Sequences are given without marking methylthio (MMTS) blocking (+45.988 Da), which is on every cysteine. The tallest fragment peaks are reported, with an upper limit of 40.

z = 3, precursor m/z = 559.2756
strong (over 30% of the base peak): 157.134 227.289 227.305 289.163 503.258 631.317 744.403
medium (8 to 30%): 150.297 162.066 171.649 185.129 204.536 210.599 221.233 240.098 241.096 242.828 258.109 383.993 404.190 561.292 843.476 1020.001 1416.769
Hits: {"ALECIEQVLQVDNR": 0.99}
Modifications: only the fixed ones | Molecular formula: C69H118N20O24S2 | Calculated mass: 1674.8069 Da | Precursor error: -1.2 ppm | Matched intensity: 48% | Cleavages seen: 7 of 13 | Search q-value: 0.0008 | Measured neutral mass: 1674.805 Da | Residues whose order the peaks leave open: A1-L2, E3-Q7, N13-R14
Identified fragments: 289.163 is y2+, 404.190 is y3+, 503.258 is y4+, 631.317 is y5+, 744.403 is y6+, 843.476 is y7+, 185.129 is b2+, 157.134 is a2+, 240.098 is int. EQ-H2O, 258.109 is int. EQ

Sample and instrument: Sample from Arabidopsis thaliana. Conditions of this sample: strain: Col-0; material: seedlings, 7-day-old; extract: streptavidin pull-down of biotinylated proteins, on-bead trypsin digest. Enzymatic digestion was performed using trypsin. Instrument used: Orbitrap Exploris 480. Fragmentation used: HCD.